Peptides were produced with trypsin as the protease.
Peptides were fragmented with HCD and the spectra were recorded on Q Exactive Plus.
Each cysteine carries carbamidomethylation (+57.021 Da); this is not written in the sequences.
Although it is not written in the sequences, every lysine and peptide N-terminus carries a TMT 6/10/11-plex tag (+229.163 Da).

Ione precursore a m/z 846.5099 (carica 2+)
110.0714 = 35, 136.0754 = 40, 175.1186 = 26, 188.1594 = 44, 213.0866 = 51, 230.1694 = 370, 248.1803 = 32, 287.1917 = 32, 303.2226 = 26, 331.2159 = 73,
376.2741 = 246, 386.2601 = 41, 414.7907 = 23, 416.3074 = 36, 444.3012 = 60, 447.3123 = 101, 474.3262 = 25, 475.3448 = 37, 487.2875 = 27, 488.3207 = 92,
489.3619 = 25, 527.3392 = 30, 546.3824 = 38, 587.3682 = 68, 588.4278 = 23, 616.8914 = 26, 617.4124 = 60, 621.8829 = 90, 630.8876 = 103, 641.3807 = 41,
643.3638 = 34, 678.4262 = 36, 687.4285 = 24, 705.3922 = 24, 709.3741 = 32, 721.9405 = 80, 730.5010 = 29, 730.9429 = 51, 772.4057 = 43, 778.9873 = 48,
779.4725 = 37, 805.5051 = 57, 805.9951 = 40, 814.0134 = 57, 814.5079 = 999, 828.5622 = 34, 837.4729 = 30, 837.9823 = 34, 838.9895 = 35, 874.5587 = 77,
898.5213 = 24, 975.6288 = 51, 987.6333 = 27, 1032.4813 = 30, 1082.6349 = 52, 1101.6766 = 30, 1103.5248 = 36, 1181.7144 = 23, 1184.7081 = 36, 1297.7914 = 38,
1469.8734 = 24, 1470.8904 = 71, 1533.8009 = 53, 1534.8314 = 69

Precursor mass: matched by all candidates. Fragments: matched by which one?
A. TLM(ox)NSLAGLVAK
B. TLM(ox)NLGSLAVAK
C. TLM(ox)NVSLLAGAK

B, sequence TLM(ox)NLGSLAVAK. Compare the matched b and y ions: 8 for A, 11 for B and 7 for C.

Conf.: almost certain, 99%
What each peak is:
* 814.51 = precursor-CH4SO^2
* 230.17 = intact tag
* 376.27 = y1
* 447.31 = y2
* 874.56 = y7
* 331.22 = b1
* 444.30 = b2
* 617.41 = y4
* 1082.63 = b9-CH4SO
* 641.38 = b4-CH4SO
* 546.38 = y3
* 416.31 = a2
* 837.98 = precursor-NH3^2
* 527.34 = b3-CH4SO
* 1101.68 = y9
* 730.50 = y5
* 987.63 = y8
* 303.22 = a1
* 898.52 = b7-CH4SO
* 705.39 = b4
* 1181.71 = b10-CH4SO